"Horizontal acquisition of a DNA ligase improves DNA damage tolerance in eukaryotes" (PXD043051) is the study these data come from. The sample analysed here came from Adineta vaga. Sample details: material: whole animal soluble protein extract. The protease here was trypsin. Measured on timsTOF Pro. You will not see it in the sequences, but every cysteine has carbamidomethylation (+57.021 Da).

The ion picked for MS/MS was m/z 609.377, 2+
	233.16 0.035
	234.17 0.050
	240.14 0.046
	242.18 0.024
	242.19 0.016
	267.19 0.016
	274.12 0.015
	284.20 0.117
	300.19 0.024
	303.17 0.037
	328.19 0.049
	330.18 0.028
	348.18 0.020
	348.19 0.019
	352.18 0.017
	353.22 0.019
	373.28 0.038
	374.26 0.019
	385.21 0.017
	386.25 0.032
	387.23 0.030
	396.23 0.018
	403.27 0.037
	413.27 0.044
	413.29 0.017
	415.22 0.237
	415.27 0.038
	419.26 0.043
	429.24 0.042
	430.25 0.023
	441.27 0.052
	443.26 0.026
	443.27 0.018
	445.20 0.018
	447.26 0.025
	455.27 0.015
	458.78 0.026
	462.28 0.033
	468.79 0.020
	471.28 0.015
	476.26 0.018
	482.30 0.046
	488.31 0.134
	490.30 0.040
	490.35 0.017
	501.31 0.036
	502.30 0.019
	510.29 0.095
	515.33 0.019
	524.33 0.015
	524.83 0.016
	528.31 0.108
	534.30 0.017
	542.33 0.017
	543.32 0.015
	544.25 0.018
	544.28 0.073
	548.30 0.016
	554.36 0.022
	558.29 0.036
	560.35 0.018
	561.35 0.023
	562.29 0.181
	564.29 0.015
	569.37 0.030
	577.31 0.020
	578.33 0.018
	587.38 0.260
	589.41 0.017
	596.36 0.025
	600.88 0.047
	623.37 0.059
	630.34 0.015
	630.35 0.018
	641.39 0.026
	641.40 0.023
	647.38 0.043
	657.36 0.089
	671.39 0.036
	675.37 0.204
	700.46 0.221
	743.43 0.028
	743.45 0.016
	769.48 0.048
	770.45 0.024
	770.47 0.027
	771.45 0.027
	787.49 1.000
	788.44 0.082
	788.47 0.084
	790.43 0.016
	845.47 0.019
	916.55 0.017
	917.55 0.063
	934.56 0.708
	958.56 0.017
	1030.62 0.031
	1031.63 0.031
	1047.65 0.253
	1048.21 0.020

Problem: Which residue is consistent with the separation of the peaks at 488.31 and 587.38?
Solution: The gap comes to 99.07. The residue that fits is valine (V), residue mass 99.07.

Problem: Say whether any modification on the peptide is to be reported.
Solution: None to report.

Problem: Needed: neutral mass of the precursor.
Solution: Neutral mass: 1216.739 Da; formula: (m/z − 1.00728) × 2.

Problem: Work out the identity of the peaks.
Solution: 373.28 -> y3, 488.31 -> y4, 587.38 -> y5, 700.46 -> y6, 787.49 -> y7, 934.56 -> y8, 1047.65 -> y9, 524.33 -> y9 2+, 284.20 -> b3, 845.47 -> b8, 958.56 -> b9, 471.28 -> y4-NH3, 569.37 -> y5-H2O, 769.48 -> y7-H2O, 770.47 -> y7-NH3, 916.55 -> y8-H2O, 917.55 -> y8-NH3, 458.78 -> y8-H2O 2+, 1030.62 -> y9-NH3, 515.33 -> y9-H2O 2+, 300.19 -> internal SIV, 328.19 -> internal IVD, 415.22 -> internal SIVD, 441.27 -> internal IVDI, 447.26 -> internal FSIV, 524.83 -> y9 2+ M+1

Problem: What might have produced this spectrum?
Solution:
- GILFSIVDIIK (confidence 99%)

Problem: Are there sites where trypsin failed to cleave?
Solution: Count: 0.

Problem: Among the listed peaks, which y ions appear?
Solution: y3, y4, y5, y6, y7, y8 and y9.

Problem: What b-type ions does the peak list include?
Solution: b3, b8 and b9.